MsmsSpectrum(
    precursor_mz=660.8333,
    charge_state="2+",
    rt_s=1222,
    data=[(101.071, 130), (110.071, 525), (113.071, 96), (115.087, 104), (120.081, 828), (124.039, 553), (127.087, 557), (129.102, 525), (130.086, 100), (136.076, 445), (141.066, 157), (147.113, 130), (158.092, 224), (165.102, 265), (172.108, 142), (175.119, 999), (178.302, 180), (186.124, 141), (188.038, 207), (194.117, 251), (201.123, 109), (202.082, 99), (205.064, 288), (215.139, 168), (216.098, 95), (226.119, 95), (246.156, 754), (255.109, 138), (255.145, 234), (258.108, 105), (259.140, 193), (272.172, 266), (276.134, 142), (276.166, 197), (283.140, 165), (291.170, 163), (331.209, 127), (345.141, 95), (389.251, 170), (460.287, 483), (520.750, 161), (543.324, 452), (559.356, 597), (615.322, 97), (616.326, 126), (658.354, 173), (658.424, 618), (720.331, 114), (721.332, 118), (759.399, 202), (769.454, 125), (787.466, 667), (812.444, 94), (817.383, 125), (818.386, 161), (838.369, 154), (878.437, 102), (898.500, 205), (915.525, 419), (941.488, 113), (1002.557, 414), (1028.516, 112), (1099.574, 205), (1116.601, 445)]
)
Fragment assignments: 101.07 imm Q | 141.07 b2-CH4SO | 158.09 y1-NH3 | 175.12 y1 | 205.06 b2 | 255.11 b3-CH4SO | 259.14 y2-NH3 | 276.17 y2 | 345.14 internal-SQE | 389.25 y3 | 460.29 y4 | 559.36 y5 | 658.42 y6 | 769.45 y7-H2O | 787.47 y7 | 898.50 y8-NH3 | 915.53 y8 | 1002.56 y9 | 1099.57 y10-NH3 | 1116.60 y10
Candidates, best first:
* GM[Oxidation]NSQEVVALTR | confident
Molecular formula: C53H93N17O20S; Precursor error: +1.3 ppm; Intensity explained: 41%; Backbone bonds with an ion: 10 of 11; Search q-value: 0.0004; Organism: Scylla paramamosain; Precursor neutral mass: 1319.652 Da

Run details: The material is from Scylla paramamosain. Protease: trypsin. Instrument = Orbitrap Fusion Lumos; fragmentation = HCD.